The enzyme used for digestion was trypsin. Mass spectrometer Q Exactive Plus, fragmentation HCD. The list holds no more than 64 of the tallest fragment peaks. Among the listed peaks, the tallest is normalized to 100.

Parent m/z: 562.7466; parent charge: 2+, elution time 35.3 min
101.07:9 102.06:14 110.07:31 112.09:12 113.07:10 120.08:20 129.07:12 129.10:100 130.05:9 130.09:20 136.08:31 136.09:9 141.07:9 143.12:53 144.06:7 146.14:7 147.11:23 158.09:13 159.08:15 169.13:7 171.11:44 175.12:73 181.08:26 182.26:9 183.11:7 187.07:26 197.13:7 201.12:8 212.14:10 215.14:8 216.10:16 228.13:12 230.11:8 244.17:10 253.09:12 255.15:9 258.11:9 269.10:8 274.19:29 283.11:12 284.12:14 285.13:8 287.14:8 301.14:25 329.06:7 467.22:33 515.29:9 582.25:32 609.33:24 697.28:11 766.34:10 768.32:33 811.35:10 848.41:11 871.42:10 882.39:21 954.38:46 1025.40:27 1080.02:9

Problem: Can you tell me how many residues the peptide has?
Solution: Number of residues: 10.

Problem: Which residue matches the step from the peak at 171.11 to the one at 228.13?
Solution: The difference is 57.02, which corresponds to glycine (G), residue mass 57.02.

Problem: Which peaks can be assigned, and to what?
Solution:
- y1, 175.12
- a2, 143.12
- y8, 954.38
- b2, 171.11
- y3, 467.22
- y6, 768.32
- y4, 582.25
- immonium Y, 136.08
- immonium E, 102.06
- y1-17, 158.09
- immonium R-17, 112.09
- b3, 228.13
- y5, 697.28
- internal AGE, 258.11
- y2-17, 287.14

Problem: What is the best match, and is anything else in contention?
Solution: VAGEADDYER
Chance of being right: 0.99

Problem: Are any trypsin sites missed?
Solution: Zero.

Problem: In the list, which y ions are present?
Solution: y1, y3, y4, y5, y6 and y8.